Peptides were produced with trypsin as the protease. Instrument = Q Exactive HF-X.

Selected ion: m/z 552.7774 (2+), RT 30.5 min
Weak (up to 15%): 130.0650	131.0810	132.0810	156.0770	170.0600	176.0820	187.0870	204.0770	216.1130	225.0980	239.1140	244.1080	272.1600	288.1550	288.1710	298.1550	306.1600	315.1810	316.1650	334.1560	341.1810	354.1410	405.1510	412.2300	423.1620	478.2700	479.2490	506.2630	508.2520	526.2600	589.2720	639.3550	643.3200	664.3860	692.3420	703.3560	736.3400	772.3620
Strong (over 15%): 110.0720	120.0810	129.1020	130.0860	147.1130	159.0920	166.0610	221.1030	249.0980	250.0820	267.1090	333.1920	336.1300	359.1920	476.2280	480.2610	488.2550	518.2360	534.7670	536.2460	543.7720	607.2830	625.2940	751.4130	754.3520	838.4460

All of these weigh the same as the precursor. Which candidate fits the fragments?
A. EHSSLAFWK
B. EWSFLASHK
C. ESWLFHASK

EHSSLAFWK, listed as A. Matched fragment ions of the b and y series: 11 for A, 2 for B and 2 for C.

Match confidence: 99%
Peak assignments: 110.0720 = H immonium, 120.0810 = F immonium, 129.1020 = y1-H2O, 130.0860 = y1-NH3, 147.1130 = y1, 159.0920 = W immonium, 225.0980 = int(HS), 239.1140 = a2, 249.0980 = b2-H2O, 267.1090 = b2, 272.1600 = int(SLA), 288.1550 = int(SSL), 306.1600 = int(FW-CO), 315.1810 = y2-H2O, 316.1650 = y2-NH3, 333.1920 = y2, 334.1560 = int(FW), 336.1300 = b3-H2O, 354.1410 = b3, 359.1920 = int(SSLA), 423.1620 = b4-H2O, 479.2490 = y8-H2O(2+), 480.2610 = y3, 488.2550 = y8(2+), 536.2460 = b5-H2O, 543.7720 = parent-H2O(2+), 607.2830 = b6-H2O, 625.2940 = b6, 664.3860 = y5, 751.4130 = y6, 754.3520 = b7-H2O, 772.3620 = b7, 838.4460 = y7